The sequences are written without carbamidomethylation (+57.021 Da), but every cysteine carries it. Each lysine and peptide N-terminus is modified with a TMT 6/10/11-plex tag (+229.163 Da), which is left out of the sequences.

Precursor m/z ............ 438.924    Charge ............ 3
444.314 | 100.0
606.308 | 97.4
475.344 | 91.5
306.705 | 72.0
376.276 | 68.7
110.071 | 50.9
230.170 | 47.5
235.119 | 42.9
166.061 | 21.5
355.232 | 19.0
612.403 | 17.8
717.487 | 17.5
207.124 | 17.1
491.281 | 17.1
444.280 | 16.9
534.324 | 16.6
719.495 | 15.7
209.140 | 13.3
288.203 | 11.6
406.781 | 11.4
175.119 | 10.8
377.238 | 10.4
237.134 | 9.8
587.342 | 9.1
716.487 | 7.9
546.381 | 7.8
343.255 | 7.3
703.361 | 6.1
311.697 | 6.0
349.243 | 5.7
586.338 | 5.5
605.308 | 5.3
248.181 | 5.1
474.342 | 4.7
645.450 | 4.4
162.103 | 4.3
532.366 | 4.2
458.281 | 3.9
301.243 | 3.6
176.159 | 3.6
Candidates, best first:
  FNDPHVK (99%)
Formula: C55[13C]8H97N13[15N]2O15
Calculated mass: 1313.7498 Da
Intensity explained: 66%
Bond coverage: 6 of 6
Taxon: Rattus norvegicus
Neutral mass: 1313.750 Da
Ion assignments: 110.071 [imm. H], 207.124 [int PH-CO], 209.140 [int HV-CO], 230.170 [intact tag], 235.119 [int PH], 237.134 [int HV], 306.705 [y3++], 349.243 [a1], 355.232 [y4++], 376.276 [y1], 377.238 [b1], 475.344 [y2], 491.281 [b2], 606.308 [b3], 612.403 [y3], 703.361 [b4]

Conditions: The sample was sourced from Rattus norvegicus. Proteolysis was carried out with trypsin. Tandem mass spectra were obtained on LTQ Orbitrap Elite.